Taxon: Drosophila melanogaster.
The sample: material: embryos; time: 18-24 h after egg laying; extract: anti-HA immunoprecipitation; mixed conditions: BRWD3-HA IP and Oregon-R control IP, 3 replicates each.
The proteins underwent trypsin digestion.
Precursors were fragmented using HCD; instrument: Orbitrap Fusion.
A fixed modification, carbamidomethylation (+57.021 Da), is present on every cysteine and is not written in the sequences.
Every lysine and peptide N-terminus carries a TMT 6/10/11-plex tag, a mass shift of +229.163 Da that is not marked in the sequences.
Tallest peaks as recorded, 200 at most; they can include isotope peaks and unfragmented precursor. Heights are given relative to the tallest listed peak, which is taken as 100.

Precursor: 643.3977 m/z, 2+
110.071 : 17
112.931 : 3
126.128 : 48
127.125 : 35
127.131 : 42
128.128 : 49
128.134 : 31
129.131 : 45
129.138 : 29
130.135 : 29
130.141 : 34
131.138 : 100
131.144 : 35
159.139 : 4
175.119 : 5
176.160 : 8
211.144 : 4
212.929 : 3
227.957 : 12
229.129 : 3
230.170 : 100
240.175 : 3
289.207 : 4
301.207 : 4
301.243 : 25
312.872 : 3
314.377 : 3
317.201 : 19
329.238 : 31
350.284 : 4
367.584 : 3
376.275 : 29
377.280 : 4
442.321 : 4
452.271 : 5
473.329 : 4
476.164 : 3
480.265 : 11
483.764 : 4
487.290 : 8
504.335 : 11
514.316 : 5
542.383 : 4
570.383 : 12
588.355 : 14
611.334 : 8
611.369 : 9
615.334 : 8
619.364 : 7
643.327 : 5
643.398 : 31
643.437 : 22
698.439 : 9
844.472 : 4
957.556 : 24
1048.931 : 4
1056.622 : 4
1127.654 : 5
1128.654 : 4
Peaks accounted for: y1 = 376.28, y3 = 588.36, y6 = 844.47, y7 = 957.56, b1 = 329.24, b2 = 442.32, b4 = 570.38, b5 = 698.44, a1 = 301.24, a4 = 542.38, prec++ = 643.40, intact tag = 230.17, tag reporter = 126.13, tag reporter = 127.13, tag reporter = 127.13, tag reporter = 128.13, tag reporter = 128.13, tag reporter = 129.13, tag reporter = 129.14, tag reporter = 130.14, tag reporter = 130.14, tag reporter = 131.14, tag reporter = 131.14, y1 isotope = 377.28
Interpretation: VLGAQPDK (good, 95%)
Modifications: only the fixed ones | Chemical formula: C52[13C]8H102N12[15N]2O16 | Theoretical neutral mass: 1284.7807 Da | Share of listed intensity explained: 77% | From protein: Dynactin subunit 2 (DCTN2-p50, Q7K2D2) | Organism: Drosophila melanogaster | Neutral mass: 1284.781 Da | Order not shown by the fragments: G3-A4, P6-D7